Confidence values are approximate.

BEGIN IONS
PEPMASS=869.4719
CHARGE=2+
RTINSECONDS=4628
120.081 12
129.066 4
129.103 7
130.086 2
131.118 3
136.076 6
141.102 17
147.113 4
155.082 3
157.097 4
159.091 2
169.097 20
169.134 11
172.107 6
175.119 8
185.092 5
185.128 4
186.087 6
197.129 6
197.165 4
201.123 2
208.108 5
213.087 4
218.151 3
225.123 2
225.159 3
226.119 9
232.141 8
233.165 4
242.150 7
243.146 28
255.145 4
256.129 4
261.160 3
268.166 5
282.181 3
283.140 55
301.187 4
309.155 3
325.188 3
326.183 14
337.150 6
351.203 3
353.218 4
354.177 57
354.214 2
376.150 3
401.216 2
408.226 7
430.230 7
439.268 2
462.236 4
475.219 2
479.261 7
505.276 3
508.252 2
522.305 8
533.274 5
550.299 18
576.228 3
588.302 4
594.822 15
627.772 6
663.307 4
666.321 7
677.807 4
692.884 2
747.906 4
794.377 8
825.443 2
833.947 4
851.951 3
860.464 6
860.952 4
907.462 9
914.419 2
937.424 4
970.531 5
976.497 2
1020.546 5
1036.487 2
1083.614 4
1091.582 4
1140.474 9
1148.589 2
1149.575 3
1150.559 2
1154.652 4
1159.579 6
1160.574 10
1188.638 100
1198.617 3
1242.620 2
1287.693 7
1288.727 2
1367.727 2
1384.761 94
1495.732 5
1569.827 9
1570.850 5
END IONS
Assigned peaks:
| m/z | ion |
|---|---|
| 175.12 | y1 |
| 232.14 | y2 |
| 508.25 | y4 |
| 666.32 | y6 |
| 794.38 | y7 |
| 907.46 | y8 |
| 1020.55 | y9 |
| 1091.58 | y10 |
| 1188.64 | y11 |
| 594.82 | y11++ |
| 1384.76 | y13 |
| 692.88 | y13++ |
| 1569.83 | y15 |
| 833.95 | y16++ |
| 169.10 | b2 |
| 226.12 | b3 |
| 354.18 | b4 |
| 550.30 | b6 |
| 1367.73 | y13-NH3 |
| 747.91 | y14-H2O++ |
| 825.44 | y16-NH3++ |
| 208.11 | b3-H2O |
| 337.15 | b4-NH3 |
| 533.27 | b6-NH3 |
| 141.10 | a2 |
| 326.18 | a4 |
| 522.31 | a6 |
| 860.46 | precursor-H2O++ |
| 860.95 | precursor-NH3++ |
| 155.08 | internal-PG |
| 169.13 | internal-PV-CO |
| 185.13 | internal-AL |
| 186.09 | internal-GQ |
| 197.13 | internal-PV |
| 242.15 | internal-LQ |
| 268.17 | internal-VPA |
| 282.18 | internal-PAL |
| 283.14 | internal-PGQ |
| 325.19 | internal-QPV |
| 479.26 | internal-PGQPV |
| 120.08 | imm F |
Best candidate: APGQPVPALLQGTFEGR
Match confidence: 99%
Chemical formula: C78H124N22O23
Mass error: +4.8 ppm
Explained intensity: 70%
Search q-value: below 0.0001
Organism: Myxococcus xanthus
Order taken from the database: P5-V6, G12-T13, F14-E15

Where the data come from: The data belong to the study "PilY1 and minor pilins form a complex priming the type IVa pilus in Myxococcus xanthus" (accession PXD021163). Biological source: Myxococcus xanthus DK 1622. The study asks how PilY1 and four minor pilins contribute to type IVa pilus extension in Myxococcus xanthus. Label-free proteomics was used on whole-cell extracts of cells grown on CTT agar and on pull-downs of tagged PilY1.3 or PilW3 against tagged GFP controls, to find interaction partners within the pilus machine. Experimental condition: strain: DK1622 derivative. Enzyme: trypsin. MS/MS acquired on Q Exactive.